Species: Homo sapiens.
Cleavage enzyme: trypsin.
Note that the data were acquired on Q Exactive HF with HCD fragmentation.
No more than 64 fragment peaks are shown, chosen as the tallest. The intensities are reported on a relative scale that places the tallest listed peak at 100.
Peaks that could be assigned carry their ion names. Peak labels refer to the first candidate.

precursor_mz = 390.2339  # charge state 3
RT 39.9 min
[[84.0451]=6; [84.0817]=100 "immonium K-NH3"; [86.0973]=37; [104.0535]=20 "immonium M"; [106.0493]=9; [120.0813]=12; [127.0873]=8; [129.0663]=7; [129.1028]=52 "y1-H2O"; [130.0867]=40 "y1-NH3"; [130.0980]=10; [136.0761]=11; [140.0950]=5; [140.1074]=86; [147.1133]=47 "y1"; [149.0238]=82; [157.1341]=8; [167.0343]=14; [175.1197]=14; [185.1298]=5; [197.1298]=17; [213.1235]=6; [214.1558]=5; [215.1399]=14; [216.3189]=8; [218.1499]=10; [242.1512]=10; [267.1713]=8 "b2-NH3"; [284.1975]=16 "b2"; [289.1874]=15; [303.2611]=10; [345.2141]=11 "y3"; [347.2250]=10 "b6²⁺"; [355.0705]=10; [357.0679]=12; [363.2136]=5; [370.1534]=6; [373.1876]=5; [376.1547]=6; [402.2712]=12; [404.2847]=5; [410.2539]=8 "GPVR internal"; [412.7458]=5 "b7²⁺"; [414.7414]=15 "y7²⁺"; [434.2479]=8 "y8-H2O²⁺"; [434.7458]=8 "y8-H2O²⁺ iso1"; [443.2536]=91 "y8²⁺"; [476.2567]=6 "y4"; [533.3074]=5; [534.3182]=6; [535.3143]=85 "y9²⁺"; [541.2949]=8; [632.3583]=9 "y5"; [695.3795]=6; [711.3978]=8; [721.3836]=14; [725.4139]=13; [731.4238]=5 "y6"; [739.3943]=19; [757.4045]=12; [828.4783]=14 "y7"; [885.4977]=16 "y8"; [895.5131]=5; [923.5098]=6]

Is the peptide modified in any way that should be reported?
The answer is yes: propionylation on K2.

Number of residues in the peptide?
A total of 10 residues.

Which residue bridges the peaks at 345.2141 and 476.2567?
The gap is 131.0426, which matches methionine (M), residue mass 131.0405.

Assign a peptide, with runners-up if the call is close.
VK[Propionyl]GPVRMPTK
Posterior probability: 0.90

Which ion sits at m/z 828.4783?
m/z 828.4783 is identified as y7, representing the last 7 residues (PVRMPTK), charge 1+.

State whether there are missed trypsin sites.
n = 1; after R6.

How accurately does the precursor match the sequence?
The m/z should be 390.2339 in theory, so the error is +0.1 ppm.

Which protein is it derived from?
Small ribosomal subunit protein uS10 (RPS20, P60866), residues 50 to 59.